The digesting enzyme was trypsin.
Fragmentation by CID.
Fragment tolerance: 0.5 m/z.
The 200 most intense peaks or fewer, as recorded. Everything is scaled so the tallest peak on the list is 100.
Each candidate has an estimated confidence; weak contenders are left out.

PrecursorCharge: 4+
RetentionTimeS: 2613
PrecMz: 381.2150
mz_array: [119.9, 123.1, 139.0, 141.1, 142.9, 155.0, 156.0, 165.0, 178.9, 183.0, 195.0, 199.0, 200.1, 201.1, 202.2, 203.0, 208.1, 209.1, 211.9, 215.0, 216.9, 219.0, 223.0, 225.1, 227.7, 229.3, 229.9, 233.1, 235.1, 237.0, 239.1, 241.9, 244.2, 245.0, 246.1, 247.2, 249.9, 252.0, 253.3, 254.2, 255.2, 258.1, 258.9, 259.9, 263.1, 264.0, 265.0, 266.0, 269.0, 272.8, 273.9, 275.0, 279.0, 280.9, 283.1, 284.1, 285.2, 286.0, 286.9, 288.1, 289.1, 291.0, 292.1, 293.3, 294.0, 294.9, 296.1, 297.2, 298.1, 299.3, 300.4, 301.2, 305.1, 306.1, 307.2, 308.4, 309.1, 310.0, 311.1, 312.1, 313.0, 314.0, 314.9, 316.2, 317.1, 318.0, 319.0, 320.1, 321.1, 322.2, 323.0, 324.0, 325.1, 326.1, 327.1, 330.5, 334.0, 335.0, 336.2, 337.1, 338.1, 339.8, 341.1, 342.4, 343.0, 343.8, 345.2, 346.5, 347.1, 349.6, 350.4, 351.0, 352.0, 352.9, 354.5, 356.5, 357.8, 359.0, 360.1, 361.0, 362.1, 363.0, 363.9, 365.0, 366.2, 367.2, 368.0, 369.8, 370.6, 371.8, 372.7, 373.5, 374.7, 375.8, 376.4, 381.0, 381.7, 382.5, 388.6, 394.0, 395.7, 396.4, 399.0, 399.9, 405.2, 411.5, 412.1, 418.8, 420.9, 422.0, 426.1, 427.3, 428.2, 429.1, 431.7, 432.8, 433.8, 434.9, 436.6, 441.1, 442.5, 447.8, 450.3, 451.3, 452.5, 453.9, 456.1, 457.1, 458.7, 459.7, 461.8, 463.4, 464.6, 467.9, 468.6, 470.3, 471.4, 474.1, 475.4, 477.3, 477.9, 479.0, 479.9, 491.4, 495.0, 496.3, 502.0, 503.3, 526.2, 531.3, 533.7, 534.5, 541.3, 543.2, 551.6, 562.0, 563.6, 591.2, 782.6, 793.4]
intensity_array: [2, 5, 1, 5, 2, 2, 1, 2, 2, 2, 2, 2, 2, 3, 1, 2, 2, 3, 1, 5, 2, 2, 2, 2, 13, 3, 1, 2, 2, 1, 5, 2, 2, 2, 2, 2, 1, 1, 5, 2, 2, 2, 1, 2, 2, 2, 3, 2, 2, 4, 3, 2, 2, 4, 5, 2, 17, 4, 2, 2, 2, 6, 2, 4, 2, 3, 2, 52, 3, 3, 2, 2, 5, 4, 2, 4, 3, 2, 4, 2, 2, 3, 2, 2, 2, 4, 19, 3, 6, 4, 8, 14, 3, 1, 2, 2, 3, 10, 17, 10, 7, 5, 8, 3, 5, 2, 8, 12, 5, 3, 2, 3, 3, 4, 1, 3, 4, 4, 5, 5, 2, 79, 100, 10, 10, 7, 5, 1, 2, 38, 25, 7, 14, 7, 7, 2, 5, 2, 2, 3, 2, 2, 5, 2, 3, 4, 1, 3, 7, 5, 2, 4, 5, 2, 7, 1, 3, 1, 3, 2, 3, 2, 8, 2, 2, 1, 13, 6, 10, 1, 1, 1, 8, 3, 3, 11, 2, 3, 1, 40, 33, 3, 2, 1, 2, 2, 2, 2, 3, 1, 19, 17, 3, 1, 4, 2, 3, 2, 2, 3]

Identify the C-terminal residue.
K = lysine.

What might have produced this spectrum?
LDNILLDRDGHIK
ID confidence: 99%
Other candidates: none found

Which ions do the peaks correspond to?
227.7 [y4++] | 285.2 [y5++ or b5++] | 363.0 [y6++] | 456.1 [b4+] | 470.3 [y12+++] | 477.3 [y8++ or b8++] | 533.7 [y9++]

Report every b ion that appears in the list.
b4.